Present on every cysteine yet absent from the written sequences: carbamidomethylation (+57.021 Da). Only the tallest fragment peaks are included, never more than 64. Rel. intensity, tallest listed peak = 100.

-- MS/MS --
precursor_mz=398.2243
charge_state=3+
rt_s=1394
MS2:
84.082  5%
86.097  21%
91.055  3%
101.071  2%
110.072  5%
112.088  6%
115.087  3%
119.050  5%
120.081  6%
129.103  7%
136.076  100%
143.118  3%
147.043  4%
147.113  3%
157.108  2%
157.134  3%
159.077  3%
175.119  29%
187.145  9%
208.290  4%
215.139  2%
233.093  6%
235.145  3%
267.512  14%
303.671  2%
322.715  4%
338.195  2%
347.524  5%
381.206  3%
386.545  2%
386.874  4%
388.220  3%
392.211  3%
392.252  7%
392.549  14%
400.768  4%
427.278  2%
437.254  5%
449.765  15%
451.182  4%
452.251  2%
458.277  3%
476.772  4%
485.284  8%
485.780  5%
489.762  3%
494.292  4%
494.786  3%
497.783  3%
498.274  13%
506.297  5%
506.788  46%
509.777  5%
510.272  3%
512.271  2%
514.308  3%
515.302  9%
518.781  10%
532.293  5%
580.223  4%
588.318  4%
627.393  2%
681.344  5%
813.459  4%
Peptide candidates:
#1 YNDRLSLRR (prob. 99%)
Modifications: none
Calculated monoisotopic mass: 1191.6473 Da
Matched intensity: 60%
Measured neutral mass: 1191.651 Da
Order taken from the database: L5-R8
Annotated peaks: 86.10 (Imm-L/I); 112.09 (Imm-R-NH3); 136.08 (Imm-Y); 157.11 (y1-H2O); 175.12 (y1); 267.51 (y6^3); 322.72 (y5^2); 392.25 (y6-NH3^2); 392.55 (prec-NH3^3); 400.77 (y6^2); 427.28 (y3-NH3); 449.77 (y7-NH3^2); 458.28 (y7^2); 506.30 (y8-H2O^2); 506.79 (y8-NH3^2); 509.78 (b8^2); 514.31 (y4-NH3); 515.30 (y8^2); 627.39 (y5-NH3)

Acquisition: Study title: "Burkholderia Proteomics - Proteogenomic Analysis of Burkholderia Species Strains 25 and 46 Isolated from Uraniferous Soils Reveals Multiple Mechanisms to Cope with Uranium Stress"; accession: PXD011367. In terms of species, the sample is from Burkholderia sp. H5.7(2011). Cell pellets lysed in SDS buffer with freeze-thaw and bead beating; SDS-PAGE lanes cut into four sections, in-gel trypsin digestion; nanoLC C18 60 min gradient, Q Exactive HF data-dependent MS/MS; three technical replicates. The sample: strain: SRS-46; genome: SAMN08567954; material: cells; treatment: untreated (no uranium); dose: 0 µM uranium; time: 1 day; medium: 4 M medium with 0.04% yeast extract. The enzyme used for digestion was trypsin.